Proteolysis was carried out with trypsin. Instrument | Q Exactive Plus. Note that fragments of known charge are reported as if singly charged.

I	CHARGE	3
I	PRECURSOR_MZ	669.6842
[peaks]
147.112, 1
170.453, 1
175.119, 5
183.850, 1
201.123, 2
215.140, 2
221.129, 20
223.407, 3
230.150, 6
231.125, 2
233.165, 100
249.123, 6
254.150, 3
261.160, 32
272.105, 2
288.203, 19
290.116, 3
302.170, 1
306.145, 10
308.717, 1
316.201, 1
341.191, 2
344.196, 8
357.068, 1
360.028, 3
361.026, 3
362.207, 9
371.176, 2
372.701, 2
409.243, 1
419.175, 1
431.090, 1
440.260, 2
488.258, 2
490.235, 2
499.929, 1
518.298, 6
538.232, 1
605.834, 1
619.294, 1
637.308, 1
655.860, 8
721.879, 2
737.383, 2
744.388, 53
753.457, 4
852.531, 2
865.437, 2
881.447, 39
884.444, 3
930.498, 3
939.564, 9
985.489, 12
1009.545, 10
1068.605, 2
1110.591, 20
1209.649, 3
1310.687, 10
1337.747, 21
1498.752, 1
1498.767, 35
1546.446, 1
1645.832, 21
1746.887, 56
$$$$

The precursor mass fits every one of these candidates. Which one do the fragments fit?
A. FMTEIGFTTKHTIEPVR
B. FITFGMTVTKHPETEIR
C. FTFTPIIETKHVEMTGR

B, namely FITFGMTVTKHPETEIR.

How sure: secure, 99%
Peak identities: {"175.119": "y1+", "288.203": "y2+", "518.298": "y4+", "744.388": "y6+", "372.701": "y6++", "881.447": "y7+", "1009.545": "y8+", "1110.591": "y9+", "1209.649": "y10+", "655.860": "y11++", "1498.767": "y13+", "1645.832": "y14+", "1746.887": "y15+", "930.498": "y16++", "261.160": "b2+", "362.207": "b3+", "865.437": "y15-NH3++", "344.196": "b3-H2O+", "233.165": "a2+", "201.123": "internal TV", "215.140": "internal IT", "221.129": "internal TF-CO", "230.150": "internal TK", "249.123": "internal TF", "272.105": "internal GMT-H2O", "290.116": "internal GMT", "302.170": "internal TVT", "306.145": "internal TFG"}